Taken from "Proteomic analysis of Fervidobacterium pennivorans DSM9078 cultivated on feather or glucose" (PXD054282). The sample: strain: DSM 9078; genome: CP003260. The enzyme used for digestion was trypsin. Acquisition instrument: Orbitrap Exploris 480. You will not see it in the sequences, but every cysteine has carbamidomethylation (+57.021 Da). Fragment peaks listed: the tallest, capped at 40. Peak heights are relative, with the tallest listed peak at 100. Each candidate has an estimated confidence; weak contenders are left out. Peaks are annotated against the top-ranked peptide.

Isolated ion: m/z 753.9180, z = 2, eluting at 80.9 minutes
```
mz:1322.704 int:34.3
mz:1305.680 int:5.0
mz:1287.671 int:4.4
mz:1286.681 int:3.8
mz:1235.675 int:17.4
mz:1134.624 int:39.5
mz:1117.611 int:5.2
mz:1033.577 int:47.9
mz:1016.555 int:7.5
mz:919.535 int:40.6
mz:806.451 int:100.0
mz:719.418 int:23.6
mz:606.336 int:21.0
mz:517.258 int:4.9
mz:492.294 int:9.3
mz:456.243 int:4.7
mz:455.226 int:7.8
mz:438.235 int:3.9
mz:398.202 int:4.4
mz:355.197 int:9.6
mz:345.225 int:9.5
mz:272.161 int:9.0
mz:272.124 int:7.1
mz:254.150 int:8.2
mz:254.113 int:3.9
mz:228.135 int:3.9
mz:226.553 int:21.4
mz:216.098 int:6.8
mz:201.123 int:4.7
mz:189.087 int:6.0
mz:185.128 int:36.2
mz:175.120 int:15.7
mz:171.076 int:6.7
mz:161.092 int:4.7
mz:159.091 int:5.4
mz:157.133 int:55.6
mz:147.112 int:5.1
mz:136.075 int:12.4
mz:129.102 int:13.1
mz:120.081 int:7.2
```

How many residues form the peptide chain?
The peptide has 14 residues.

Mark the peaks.
y1 +R 175.120 | y3 +GI 345.225 | y4 +F 492.294 | y5 +N 606.336 | y6 +L 719.418 | y7 +S 806.451 | y8 +L 919.535 | y9 +N 1033.577 | y10 +T 1134.624 | y11 +T 1235.675 | y12 +S 1322.704 | b2 +AL 185.128 | b3 +S 272.161 | y9-NH3 1016.555 | y12-NH3 1305.680 | b3-H2O 254.150 | b4-H2O 355.197 | b5-H2O 456.243 | a2 157.133 | internal ST-CO 161.092 | internal ST-H2O 171.076 | internal ST 189.087 | internal LS 201.123 | internal TN 216.098 | internal NL 228.135 | imm(F) 120.081

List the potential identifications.
ALSTTNLSLNFGIR
Confidence in the match: very high, 99%